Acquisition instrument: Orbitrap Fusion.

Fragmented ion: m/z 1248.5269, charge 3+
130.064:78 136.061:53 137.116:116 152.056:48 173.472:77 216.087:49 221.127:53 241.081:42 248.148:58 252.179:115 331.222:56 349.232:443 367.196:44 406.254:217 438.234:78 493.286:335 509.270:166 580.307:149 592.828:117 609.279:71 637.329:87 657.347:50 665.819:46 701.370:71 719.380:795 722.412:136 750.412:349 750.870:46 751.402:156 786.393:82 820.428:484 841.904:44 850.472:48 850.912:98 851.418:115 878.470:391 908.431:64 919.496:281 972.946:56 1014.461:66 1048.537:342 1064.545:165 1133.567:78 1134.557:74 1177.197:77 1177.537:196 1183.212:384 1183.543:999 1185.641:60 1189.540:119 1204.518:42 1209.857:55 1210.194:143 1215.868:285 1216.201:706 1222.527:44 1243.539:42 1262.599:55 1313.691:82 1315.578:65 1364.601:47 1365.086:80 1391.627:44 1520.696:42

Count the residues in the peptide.
Peptide length = 32 residues.

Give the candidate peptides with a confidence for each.
AR[Label:13C(6)15N(4)]EAAAGIQWS[Phospho]EEET[Phospho]EDEEEEK[Label:13C(6)15N(2)]EVTPESGPPK[Label:13C(6)15N(2)] (0.99)

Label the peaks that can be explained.
| m/z | ion |
|---|---|
| 137.12 | y1-H2O |
| 221.13 | b2-NH3 |
| 252.18 | y2 |
| 331.22 | y3-H2O |
| 349.23 | y3 |
| 367.20 | b3 |
| 406.25 | y4 |
| 438.23 | b4 |
| 493.29 | y5 |
| 509.27 | b5 |
| 580.31 | b6 |
| 592.83 | y11^2 |
| 637.33 | b7 |
| 657.35 | y12^2 |
| 701.37 | y7-H2O |
| 719.38 | y7 |
| 722.41 | a8 |
| 750.41 | b8 |
| 786.39 | y14^2 |
| 820.43 | y8 |
| 841.90 | y15-H2O^2 |
| 850.47 | a9 |
| 850.91 | y15^2 |
| 851.42 | y15^2+i |
| 878.47 | b9 |
| 908.43 | y16^2 |
| 919.50 | y9 |
| 972.95 | y17^2 |
| 1014.46 | y18-H3PO4^2 |
| 1048.54 | y10 |
| 1064.55 | b10 |
| 1133.57 | b11-H3PO4 |
| 1134.56 | b11-H3PO4+i |
| 1215.87 | prec-H3PO4^3 |
| 1216.20 | prec-H3PO4^3+i |
| 1313.69 | y12 |
| 1520.70 | b14-H3PO4 |